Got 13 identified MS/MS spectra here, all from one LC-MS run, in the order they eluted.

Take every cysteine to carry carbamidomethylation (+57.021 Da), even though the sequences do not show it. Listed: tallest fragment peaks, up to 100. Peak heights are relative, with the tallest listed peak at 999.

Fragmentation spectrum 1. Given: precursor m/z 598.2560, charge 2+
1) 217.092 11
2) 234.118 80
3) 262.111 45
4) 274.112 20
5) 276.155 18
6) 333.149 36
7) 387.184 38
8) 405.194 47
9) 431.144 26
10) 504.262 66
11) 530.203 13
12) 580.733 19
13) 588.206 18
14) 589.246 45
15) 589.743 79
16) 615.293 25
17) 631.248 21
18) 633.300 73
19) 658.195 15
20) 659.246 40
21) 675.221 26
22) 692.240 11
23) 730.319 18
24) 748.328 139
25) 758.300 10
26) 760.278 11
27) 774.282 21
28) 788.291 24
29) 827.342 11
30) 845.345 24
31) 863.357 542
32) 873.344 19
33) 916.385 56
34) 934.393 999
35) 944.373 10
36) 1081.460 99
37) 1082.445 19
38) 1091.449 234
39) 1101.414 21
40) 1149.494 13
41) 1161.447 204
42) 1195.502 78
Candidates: {"NFADDEVEEK": "confident"}
Calculated monoisotopic mass: 1194.5041 Da
Taxon: Periconia digitata
Labelled peaks:
a2	234.118
y2	276.155
b3	333.149
y3-H2O	387.184
y3	405.194
y4	504.262
prec-H2O^2	589.246
prec-NH3^2	589.743
y5-H2O	615.293
y5	633.300
b6-NH3	675.221
b6	692.240
y6-H2O	730.319
y6	748.328
b7-NH3	774.282
y7-H2O	845.345
y7	863.357
y8-H2O	916.385
y8	934.393
y9	1081.460
prec	1195.502

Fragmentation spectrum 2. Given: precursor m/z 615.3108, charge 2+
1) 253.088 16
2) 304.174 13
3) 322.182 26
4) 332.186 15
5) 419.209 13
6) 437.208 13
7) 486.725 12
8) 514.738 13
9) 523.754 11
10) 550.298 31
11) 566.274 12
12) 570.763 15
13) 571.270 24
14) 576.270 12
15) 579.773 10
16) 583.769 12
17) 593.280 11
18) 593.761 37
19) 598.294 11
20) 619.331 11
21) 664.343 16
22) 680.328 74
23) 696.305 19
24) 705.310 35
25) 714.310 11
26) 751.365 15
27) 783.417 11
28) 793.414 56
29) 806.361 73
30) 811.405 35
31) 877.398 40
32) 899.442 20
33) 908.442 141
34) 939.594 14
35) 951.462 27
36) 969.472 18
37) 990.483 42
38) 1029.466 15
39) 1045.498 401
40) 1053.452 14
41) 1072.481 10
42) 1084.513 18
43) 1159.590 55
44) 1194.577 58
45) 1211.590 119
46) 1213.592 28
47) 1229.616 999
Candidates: {"ALHDINFSANK": "confident"}
Calculated monoisotopic mass: 1228.6200 Da
Taxon: Periconia digitata
Labelled peaks:
b3-H2O	304.174
b3	322.182
y3	332.186
b4-H2O	419.209
b4	437.208
y9-NH3^2	514.738
b5	550.298
y10-NH3^2	571.270
b6	664.343
y6	680.328
y7	793.414
b7	811.405
y8	908.442
b9-H2O	951.462
b9	969.472
y9	1045.498
prec	1229.616

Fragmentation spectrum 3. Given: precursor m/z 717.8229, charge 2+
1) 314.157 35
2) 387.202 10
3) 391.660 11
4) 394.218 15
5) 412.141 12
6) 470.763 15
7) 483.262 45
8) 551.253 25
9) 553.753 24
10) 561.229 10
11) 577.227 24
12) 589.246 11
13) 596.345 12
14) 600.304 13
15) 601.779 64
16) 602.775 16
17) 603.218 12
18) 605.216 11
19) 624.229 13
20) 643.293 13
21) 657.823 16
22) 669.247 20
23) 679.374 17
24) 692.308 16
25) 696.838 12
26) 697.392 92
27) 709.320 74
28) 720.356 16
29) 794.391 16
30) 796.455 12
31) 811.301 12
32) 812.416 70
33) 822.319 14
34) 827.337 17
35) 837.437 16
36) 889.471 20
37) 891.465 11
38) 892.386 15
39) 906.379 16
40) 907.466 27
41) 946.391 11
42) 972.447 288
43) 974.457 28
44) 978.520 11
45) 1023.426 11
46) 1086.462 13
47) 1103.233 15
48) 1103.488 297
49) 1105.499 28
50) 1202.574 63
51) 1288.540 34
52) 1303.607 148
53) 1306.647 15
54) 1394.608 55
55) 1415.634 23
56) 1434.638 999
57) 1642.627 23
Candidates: {"MTVMCDTLAQHK": "confident"}
Calculated monoisotopic mass: 1433.6465 Da
Taxon: Periconia digitata
Labelled peaks:
y3-H2O	394.218
y4	483.262
y5	596.345
y10^2	601.779
b5-H2O	605.216
y11-H2O^2	643.293
y6-H2O	679.374
y6	697.392
prec-NH3^2	709.320
y7	812.416
y8	972.447
b9	1023.426
y9-NH3	1086.462
y9	1103.488
b11	1288.540
y11	1303.607
prec	1434.638

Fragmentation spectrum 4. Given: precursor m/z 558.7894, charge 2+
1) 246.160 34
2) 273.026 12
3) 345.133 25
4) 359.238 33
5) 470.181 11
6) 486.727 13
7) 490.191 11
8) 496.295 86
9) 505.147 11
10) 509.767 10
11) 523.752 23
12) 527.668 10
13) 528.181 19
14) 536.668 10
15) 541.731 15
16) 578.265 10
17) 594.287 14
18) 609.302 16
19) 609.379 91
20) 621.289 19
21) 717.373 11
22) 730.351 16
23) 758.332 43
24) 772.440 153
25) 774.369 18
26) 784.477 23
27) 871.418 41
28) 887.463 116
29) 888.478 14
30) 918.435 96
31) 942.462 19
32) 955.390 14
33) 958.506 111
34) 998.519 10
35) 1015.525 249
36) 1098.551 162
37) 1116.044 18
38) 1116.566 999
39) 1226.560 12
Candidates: {"TGADYLHIAR": "confident"}
Calculated monoisotopic mass: 1115.5724 Da
Taxon: Periconia digitata
Labelled peaks:
b4	345.133
y3	359.238
b5-H2O	490.191
y4	496.295
y5	609.379
b6	621.289
a7	730.351
b7	758.332
y6	772.440
b8	871.418
y7	887.463
b9	942.462
y8	958.506
y9	1015.525
prec	1116.566

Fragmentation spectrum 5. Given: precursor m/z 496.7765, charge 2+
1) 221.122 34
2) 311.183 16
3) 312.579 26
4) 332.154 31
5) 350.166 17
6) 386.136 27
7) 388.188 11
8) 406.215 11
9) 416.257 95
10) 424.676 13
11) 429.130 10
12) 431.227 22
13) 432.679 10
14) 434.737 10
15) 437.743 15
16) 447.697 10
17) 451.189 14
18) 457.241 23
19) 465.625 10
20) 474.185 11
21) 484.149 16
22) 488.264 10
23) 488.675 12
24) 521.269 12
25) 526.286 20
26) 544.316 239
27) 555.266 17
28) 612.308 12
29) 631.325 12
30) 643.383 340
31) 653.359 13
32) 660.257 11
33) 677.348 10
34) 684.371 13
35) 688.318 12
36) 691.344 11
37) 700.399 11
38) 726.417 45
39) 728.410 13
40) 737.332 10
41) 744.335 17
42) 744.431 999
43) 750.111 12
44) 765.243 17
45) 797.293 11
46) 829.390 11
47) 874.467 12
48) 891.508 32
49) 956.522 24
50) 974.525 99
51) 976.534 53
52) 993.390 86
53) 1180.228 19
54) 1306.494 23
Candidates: {"TFTVQAGIR": "confident"}
Calculated monoisotopic mass: 991.5451 Da
Taxon: Periconia digitata
Labelled peaks:
b3-H2O	332.154
b3	350.166
y4	416.257
b4-H2O	431.227
y8-NH3^2	437.743
prec-NH3^2	488.264
y5	544.316
y6	643.383
b7-NH3	688.318
y7-H2O	726.417
y7	744.431
y8-NH3	874.467
y8	891.508

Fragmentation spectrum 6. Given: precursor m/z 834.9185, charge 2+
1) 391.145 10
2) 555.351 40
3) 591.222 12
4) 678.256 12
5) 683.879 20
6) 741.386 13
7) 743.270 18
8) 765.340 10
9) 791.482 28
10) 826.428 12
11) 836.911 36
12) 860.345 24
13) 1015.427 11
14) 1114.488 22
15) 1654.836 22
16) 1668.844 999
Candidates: {"TSDSEASTVHVPLVAR": "fairly confident"}
Calculated monoisotopic mass: 1667.8479 Da
Taxon: Periconia digitata
Labelled peaks:
b4	391.145
y5	555.351
b6	591.222
b7	678.256
y7	791.482
prec-NH3^2	826.428
b9-H2O	860.345
b10	1015.427
b11	1114.488
prec	1668.844

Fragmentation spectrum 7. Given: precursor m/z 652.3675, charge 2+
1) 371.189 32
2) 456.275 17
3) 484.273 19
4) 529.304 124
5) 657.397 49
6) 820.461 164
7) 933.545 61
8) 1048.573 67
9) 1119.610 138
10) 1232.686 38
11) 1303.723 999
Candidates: {"AIADIYKPISGR": "confident"}
Calculated monoisotopic mass: 1302.7296 Da
Taxon: Periconia digitata
Labelled peaks:
b4	371.189
a5	456.275
b5	484.273
y5	529.304
y6	657.397
y7	820.461
y8	933.545
y9	1048.573
y10	1119.610
y11	1232.686
prec	1303.723

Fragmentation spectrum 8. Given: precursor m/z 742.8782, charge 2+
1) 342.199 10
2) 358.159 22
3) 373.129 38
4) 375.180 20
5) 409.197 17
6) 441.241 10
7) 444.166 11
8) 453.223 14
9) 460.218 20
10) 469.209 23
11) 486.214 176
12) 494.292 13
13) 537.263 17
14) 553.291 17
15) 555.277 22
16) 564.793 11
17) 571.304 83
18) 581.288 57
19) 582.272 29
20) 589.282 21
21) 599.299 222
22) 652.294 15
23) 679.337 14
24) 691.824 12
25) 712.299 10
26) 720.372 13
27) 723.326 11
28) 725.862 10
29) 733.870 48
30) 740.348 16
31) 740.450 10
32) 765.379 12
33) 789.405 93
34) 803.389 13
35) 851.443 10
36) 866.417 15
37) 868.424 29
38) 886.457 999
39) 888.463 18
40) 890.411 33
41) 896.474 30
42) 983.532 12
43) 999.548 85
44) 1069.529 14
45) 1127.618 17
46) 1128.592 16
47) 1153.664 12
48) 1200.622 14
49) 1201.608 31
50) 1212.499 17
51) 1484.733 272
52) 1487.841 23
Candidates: {"LDEQLPSIEQNAK": "fairly confident"}
Calculated monoisotopic mass: 1483.7518 Da
Taxon: Periconia digitata
Labelled peaks:
b3	358.159
b4	486.214
internal-PSIEQ	555.277
a5	571.304
b5-H2O	581.288
b5-NH3	582.272
y5	589.282
b5	599.299
b6-NH3	679.337
prec-H2O^2	733.870
b7-H2O	765.379
y7	789.405
y8	886.457
b8	896.474
y9	999.548
y10	1127.618

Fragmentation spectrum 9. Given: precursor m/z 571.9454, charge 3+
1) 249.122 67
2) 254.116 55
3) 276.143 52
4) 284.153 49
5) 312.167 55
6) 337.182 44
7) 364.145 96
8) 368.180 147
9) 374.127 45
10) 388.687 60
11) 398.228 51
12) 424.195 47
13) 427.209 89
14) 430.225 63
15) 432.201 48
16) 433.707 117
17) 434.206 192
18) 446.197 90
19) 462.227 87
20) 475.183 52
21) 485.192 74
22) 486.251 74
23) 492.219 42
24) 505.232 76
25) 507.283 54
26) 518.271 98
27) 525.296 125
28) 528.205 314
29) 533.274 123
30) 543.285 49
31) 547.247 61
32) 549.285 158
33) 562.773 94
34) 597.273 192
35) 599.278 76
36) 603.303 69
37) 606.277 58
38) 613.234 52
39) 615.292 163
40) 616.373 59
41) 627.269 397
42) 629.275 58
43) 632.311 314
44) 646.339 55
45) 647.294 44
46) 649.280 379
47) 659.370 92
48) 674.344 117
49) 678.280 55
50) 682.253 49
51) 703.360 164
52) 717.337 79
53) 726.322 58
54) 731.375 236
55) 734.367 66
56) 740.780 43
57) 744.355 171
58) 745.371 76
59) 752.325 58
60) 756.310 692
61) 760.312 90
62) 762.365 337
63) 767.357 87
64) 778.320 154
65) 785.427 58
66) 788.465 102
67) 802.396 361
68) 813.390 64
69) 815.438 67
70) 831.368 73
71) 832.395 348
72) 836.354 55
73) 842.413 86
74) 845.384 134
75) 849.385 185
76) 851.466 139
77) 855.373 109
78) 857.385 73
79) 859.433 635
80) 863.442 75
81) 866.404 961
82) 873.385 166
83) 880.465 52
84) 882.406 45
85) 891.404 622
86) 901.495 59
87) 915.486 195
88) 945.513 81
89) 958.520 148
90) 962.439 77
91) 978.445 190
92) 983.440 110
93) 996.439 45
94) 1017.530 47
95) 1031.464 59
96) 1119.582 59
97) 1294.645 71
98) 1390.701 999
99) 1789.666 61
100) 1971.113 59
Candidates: {"HMVCVEVGAVNGWQK": "confident"}
Calculated monoisotopic mass: 1712.8127 Da
Taxon: Periconia digitata
Labelled peaks:
b3	368.180
y8^2	430.225
b9^2	492.219
y4	518.271
b4	528.205
a5	599.278
y5-NH3	615.292
b5	627.269
y5	632.311
y6	731.375
b6	756.310
y8-NH3	842.413
b7	855.373
y8	859.433
y9	958.520
b9	983.440

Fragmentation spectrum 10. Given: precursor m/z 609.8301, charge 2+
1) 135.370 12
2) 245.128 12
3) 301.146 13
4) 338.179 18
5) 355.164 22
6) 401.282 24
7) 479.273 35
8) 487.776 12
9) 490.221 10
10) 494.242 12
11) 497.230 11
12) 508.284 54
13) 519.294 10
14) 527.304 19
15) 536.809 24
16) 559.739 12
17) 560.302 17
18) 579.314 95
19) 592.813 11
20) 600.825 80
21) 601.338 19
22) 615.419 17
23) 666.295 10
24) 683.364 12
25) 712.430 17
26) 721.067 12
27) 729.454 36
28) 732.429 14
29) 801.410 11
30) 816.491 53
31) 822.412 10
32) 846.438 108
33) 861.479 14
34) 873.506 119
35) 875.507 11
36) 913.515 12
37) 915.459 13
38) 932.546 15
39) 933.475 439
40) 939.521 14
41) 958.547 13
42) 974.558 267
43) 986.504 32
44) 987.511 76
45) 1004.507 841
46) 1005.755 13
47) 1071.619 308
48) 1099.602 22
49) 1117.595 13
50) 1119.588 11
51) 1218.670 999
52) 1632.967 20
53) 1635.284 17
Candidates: {"FPTGSNTILLR": "fairly confident"}
Calculated monoisotopic mass: 1217.6768 Da
Taxon: Periconia digitata
Labelled peaks:
b2	245.128
y3	401.282
y9-NH3^2	479.273
y9^2	487.776
b5	490.221
y10-H2O^2	527.304
prec-H2O^2	600.825
prec-NH3^2	601.338
y5	615.419
y6-NH3	712.430
y6	729.454
y7	816.491
y8	873.506
y9	974.558
y10	1071.619
prec	1218.670

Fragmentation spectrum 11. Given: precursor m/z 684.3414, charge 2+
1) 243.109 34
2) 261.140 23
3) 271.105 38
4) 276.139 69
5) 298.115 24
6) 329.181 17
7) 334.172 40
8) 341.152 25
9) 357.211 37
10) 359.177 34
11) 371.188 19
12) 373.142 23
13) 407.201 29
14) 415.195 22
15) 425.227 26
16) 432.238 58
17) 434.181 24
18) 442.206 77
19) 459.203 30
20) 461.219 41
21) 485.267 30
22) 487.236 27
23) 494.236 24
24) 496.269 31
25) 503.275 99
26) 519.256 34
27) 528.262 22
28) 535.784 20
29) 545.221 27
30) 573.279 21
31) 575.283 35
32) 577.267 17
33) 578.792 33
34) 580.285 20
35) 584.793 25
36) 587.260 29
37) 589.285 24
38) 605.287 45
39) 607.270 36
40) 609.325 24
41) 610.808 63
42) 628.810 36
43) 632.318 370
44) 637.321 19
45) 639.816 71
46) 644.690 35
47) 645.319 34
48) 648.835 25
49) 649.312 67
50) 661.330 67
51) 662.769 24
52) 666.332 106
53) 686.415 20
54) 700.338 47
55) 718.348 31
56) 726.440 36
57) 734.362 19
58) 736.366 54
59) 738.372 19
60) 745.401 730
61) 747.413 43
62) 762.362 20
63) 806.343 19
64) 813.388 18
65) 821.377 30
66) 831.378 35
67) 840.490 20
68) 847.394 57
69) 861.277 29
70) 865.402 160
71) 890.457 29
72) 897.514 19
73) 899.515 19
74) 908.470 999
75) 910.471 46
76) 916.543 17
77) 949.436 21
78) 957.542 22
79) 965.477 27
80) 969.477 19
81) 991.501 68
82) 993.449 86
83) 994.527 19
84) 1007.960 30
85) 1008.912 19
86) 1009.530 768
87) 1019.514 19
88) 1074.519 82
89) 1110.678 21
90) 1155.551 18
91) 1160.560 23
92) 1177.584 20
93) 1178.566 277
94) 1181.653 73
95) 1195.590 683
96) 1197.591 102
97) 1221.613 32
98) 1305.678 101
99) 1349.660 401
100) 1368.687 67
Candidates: {"ATWTYLEAGVEK": "confident"}
Calculated monoisotopic mass: 1366.6769 Da
Taxon: Periconia digitata
Labelled peaks:
b3-H2O	341.152
y3-H2O	357.211
b3	359.177
internal-LEAG	371.188
y4	432.238
b4-H2O	442.206
y5-H2O	485.267
y5	503.275
y10-H2O^2	589.285
y6	632.318
y11-H2O^2	639.816
y11^2	648.835
b6-H2O	718.348
b6	736.366
y7	745.401
b7-H2O	847.394
b7	865.402
y8-H2O	890.457
y8	908.470
y9-H2O	991.501
b9	993.449
y9	1009.530
b10-H2O	1074.519
y10-H2O	1177.584
y10-NH3	1178.566
y10	1195.590

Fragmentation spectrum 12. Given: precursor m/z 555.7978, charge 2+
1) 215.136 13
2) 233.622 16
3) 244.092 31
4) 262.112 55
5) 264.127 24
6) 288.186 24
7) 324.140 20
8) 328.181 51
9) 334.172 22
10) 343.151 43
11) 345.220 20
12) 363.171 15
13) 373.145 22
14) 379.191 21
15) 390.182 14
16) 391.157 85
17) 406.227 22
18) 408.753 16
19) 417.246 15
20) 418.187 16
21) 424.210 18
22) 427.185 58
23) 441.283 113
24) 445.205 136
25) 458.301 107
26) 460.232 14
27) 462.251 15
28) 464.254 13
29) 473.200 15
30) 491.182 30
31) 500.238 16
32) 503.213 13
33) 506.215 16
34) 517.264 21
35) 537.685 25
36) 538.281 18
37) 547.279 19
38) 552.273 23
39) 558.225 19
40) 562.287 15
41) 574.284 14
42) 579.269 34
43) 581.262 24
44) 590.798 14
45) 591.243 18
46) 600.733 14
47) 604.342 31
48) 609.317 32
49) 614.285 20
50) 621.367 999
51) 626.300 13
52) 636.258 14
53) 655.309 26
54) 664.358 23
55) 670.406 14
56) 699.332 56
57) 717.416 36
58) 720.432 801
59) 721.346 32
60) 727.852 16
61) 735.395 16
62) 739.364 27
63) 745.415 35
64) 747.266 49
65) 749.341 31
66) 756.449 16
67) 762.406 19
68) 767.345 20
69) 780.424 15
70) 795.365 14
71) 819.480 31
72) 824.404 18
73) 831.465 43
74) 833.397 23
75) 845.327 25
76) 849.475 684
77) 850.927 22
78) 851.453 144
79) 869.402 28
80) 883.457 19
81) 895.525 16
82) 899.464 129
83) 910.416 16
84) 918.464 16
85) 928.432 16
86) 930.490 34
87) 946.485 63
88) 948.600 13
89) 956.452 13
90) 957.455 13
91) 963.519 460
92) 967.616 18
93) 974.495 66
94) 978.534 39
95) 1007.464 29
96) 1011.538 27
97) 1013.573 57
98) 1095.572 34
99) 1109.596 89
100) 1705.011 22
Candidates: {"FNEVYLGLR": "confident"}
Calculated monoisotopic mass: 1109.5869 Da
Taxon: Periconia digitata
Labelled peaks:
internal-NE	244.092
b2	262.112
internal-YLG	334.172
y3	345.220
b3-H2O	373.145
b3	391.157
y4-NH3	441.283
y4	458.301
b4-NH3	473.200
prec-NH3^2	547.279
y5-NH3	604.342
y5	621.367
b5-NH3	636.258
y6	720.432
b6-NH3	749.341
y7-H2O	831.465
y7	849.475
b8-H2O	918.464
y8-NH3	946.485
y8	963.519
Probable second peptide in the scan: EIMEFISDK [z=2] - y4 462.251, b4 503.213, y5 609.317, y7 869.402

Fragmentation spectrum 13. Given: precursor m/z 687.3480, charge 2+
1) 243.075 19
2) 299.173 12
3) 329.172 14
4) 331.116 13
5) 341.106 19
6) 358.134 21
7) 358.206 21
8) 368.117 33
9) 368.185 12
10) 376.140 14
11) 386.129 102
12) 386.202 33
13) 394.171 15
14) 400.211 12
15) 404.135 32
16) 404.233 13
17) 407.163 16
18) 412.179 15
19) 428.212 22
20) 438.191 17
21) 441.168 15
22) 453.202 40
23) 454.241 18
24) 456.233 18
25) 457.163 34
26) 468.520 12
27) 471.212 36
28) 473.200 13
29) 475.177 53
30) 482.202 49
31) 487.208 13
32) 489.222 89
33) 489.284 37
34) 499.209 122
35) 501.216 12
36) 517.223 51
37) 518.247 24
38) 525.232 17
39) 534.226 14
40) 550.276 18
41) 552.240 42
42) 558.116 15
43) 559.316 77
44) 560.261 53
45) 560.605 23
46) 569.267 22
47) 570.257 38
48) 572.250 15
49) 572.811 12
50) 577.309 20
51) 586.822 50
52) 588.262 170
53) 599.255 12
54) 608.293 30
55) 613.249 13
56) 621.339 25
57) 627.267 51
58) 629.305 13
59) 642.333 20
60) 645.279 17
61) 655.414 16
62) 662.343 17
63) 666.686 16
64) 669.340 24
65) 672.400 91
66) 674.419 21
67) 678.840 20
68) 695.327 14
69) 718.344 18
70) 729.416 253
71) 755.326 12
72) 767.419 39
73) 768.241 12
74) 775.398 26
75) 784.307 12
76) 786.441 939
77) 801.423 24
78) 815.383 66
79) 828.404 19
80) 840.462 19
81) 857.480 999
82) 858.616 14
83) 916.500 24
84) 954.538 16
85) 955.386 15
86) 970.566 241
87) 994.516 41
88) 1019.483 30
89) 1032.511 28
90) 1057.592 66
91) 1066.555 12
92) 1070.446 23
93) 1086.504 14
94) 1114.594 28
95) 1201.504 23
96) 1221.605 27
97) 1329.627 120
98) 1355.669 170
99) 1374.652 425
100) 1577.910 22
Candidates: {"DSGGSIAGGLAEALR": "confident"}
Calculated monoisotopic mass: 1372.6947 Da
Taxon: Periconia digitata
Labelled peaks:
b5-H2O	386.129
b5	404.135
b6-H2O	499.209
b6	517.223
y5	559.316
a7	560.261
b7-H2O	570.257
y13-H2O^2	577.309
b7	588.262
b8-H2O	627.267
b8	645.279
y6	672.400
prec-NH3^2	678.840
y7	729.416
y8	786.441
b10	815.383
y9-NH3	840.462
y9	857.480
y10	970.566
y11	1057.592
b13	1086.504

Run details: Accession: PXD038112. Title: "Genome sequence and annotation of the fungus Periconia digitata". Organism of origin: Periconia digitata. Conditions of this sample: strain: Y3 (CNCM I-4278); material: mycelium. The sample was digested using trypsin. The peptides were measured on timsTOF Pro.